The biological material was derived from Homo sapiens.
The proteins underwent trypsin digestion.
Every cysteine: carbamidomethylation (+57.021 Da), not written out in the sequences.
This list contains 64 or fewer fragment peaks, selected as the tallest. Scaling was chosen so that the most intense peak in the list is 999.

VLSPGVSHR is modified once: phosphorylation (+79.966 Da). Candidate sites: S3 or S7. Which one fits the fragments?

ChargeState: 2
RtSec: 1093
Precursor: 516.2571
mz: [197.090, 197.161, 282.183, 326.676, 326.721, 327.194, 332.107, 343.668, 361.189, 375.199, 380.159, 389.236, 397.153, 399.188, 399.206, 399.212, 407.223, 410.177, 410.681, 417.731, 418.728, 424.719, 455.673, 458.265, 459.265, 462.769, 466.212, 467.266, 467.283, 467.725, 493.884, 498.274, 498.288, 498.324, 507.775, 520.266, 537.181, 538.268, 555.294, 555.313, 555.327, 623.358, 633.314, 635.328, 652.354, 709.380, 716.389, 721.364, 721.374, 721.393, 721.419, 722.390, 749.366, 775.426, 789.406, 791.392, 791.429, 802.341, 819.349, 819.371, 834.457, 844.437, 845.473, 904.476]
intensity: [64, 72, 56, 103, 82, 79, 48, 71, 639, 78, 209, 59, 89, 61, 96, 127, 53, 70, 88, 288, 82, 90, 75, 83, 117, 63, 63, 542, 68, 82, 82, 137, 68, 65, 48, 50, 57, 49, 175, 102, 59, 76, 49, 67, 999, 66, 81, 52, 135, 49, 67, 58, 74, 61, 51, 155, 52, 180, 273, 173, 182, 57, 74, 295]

A fit to b3 at 380.159, y5 at 555.294 and y6 at 652.354 is obtained with S3 and not with S7. VLS[+79.9663]PGVSHR, with S3 as the site.

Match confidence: 99%
Peak labels:
399.212  y3 +SHR
498.274  y4 +V
555.294  y5 +G
652.354  y6 +P
326.676  y6 2+
819.349  y7 +S[+79.9663]
410.177  y7 2+
380.159  b3 +VLS[+79.9663]
538.268  y5-NH3
635.328  y6-NH3
721.374  y7-H3PO4
361.189  y7-H3PO4 2+
834.457  y8-H3PO4
417.731  y8-H3PO4 2+
282.183  b3-H3PO4
467.266  prec-H3PO4 2+